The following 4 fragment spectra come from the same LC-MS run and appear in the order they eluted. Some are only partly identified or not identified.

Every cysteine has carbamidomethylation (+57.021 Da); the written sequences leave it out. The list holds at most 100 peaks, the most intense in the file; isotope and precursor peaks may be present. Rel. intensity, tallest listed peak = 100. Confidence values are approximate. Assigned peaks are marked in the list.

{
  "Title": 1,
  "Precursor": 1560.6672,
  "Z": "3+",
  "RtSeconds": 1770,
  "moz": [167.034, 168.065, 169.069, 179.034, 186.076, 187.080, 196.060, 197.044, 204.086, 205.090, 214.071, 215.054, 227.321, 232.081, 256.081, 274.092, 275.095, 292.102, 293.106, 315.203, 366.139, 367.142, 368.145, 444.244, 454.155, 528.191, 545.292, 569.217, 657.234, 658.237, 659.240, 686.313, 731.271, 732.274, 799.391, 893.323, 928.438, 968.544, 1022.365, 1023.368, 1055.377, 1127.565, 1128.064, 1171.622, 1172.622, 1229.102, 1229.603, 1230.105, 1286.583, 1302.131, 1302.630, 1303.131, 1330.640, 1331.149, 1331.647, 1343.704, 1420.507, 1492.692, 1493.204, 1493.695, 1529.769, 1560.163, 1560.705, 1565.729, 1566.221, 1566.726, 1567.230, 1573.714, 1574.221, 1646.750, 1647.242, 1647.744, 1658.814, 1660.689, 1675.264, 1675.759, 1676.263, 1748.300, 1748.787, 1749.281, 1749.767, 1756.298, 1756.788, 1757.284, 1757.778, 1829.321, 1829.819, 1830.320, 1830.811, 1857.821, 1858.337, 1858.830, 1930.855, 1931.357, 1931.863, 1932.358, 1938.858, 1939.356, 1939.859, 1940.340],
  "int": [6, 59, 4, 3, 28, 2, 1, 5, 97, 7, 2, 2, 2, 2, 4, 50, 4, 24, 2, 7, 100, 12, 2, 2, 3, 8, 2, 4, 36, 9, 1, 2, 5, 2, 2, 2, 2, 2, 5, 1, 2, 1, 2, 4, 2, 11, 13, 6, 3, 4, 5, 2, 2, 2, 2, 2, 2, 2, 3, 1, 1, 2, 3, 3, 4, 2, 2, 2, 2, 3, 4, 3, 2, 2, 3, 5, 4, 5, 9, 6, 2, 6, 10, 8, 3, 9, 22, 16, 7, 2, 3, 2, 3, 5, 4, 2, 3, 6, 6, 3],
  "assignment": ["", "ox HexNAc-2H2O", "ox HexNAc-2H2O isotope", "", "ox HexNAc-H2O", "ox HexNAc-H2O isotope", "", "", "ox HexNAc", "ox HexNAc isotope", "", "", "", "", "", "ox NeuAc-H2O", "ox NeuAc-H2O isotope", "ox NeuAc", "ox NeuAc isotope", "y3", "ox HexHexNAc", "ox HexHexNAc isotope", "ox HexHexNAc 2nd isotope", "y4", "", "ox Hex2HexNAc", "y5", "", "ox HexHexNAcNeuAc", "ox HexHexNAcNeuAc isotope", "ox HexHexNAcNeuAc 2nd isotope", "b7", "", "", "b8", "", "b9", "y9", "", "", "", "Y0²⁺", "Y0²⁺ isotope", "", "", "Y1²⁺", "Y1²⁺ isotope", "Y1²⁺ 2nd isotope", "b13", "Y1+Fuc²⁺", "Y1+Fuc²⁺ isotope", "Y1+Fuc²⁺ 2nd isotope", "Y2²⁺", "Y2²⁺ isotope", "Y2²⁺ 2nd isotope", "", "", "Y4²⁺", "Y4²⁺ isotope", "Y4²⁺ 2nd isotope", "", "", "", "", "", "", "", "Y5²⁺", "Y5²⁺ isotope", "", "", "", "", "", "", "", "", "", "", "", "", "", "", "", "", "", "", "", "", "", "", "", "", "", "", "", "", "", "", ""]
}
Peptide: ADGTVNQIEGEATPVN(HexNAc5Hex6Fuc1NeuAc1)LTEPAK at M+1 [0.90]
Chemical formula: C188H308N32O104

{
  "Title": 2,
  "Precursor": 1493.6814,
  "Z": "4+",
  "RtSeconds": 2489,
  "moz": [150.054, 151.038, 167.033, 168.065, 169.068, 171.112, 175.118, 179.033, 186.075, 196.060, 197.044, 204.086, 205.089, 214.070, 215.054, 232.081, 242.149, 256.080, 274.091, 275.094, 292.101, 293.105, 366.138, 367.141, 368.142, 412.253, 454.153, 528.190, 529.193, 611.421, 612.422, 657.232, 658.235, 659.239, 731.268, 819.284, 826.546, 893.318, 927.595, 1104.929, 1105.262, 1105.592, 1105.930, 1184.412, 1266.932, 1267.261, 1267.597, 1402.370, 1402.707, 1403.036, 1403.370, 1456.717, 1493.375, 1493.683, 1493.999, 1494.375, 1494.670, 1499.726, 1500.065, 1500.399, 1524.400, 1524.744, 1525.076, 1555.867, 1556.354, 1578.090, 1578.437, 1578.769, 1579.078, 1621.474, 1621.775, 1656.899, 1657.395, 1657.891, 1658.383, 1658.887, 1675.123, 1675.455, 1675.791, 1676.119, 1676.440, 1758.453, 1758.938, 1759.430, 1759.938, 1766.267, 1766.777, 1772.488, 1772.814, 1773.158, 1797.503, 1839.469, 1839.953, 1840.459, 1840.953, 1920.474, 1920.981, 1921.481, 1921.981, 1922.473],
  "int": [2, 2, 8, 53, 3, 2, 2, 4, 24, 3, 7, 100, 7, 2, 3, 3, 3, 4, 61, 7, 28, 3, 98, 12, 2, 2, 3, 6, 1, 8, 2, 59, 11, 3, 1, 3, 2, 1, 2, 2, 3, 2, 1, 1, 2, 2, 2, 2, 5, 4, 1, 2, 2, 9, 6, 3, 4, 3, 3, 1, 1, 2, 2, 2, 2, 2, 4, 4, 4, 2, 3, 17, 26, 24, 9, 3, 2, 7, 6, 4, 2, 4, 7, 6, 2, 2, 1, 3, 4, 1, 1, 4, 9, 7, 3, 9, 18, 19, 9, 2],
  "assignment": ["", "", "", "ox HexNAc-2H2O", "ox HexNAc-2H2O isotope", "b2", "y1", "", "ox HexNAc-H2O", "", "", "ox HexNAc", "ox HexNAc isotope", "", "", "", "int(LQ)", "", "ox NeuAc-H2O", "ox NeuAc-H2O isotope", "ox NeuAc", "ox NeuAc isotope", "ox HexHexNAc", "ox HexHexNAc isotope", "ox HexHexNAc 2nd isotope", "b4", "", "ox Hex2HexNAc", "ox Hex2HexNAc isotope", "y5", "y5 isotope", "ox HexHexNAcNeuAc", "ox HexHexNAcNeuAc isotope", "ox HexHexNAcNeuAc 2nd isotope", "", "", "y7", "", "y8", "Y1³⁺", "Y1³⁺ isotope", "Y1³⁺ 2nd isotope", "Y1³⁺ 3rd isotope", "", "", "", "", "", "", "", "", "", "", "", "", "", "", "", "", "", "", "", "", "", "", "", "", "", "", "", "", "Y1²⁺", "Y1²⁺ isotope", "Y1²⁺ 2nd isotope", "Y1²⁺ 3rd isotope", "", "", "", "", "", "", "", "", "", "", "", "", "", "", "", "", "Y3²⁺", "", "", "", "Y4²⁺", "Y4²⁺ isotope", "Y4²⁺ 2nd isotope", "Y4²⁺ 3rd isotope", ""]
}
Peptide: AVLQLNEEGVDTAGSTGVTLN(HexNAc5Hex6NeuAc3)LTSKPIILR at M+1 [0.90]
Chemical formula: C244H409N45O125

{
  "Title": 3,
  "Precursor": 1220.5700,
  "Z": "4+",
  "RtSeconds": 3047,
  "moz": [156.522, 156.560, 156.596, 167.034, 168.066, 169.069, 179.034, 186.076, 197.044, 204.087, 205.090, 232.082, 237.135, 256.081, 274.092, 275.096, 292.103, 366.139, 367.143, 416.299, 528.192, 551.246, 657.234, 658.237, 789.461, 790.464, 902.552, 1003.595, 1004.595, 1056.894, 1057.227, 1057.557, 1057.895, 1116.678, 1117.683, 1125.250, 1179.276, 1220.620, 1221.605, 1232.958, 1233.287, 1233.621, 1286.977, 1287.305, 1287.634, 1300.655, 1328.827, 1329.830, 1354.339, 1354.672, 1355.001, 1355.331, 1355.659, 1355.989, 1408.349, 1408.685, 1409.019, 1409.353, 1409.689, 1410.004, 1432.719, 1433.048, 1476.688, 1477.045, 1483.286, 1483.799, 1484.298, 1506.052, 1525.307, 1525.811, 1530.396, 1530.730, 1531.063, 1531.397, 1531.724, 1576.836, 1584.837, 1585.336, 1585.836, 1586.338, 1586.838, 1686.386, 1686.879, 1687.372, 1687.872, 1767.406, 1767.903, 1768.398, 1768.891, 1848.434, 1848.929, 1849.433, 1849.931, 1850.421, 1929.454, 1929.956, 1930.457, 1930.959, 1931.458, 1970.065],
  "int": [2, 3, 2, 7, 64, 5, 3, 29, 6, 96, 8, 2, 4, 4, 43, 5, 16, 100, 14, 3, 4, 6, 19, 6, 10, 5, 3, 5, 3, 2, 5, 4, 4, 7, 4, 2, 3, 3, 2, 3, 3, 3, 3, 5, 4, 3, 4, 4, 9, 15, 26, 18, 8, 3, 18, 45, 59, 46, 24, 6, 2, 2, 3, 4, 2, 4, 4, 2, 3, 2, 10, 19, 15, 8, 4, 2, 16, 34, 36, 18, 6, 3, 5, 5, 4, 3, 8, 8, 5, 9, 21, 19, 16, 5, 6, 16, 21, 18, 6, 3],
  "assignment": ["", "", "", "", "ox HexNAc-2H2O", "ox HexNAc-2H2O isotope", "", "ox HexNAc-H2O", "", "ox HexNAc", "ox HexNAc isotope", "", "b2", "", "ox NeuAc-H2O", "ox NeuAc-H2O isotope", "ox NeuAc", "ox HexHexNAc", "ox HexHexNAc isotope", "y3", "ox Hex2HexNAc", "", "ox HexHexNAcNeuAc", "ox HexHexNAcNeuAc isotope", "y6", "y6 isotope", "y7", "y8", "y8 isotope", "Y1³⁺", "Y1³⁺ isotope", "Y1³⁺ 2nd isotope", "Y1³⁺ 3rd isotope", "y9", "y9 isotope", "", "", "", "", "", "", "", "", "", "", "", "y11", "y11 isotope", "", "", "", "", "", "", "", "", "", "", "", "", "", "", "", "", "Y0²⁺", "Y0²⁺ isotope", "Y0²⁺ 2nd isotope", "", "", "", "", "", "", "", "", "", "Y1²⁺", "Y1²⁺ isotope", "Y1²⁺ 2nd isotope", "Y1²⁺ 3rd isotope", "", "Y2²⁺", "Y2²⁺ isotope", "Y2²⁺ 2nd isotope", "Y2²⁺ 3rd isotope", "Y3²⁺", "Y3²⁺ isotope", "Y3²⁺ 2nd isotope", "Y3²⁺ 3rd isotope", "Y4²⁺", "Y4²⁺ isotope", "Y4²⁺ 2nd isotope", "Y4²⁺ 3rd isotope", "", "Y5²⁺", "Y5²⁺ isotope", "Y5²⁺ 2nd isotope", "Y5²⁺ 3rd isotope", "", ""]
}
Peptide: VHN(HexNAc4Hex5NeuAc1)GSEILFSYFQDLVITLPFELRK [0.90]
Chemical formula: C213H332N38O91 | Mass error: -0.2 ppm

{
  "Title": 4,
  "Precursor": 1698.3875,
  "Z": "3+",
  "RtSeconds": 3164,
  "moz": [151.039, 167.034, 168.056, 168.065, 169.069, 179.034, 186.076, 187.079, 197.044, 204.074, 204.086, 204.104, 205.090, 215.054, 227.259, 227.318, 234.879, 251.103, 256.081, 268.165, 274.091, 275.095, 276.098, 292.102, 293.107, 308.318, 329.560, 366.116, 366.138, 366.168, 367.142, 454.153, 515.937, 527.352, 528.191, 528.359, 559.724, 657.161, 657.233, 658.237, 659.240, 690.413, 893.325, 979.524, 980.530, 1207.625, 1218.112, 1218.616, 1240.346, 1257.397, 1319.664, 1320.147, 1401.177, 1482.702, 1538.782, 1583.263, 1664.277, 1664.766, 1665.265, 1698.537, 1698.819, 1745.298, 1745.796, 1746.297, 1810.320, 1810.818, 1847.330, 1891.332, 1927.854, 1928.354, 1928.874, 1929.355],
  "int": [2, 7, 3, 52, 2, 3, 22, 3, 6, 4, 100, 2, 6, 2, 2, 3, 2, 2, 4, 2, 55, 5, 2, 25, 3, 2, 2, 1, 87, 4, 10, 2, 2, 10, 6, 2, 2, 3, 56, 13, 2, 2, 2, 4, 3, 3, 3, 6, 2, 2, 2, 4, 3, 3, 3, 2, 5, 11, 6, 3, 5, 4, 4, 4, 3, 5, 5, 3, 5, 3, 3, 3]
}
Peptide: no confident match

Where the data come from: Experimental condition: material: plasma. Proteins were proteolysed with trypsin. Fragmentation was carried out by HCD.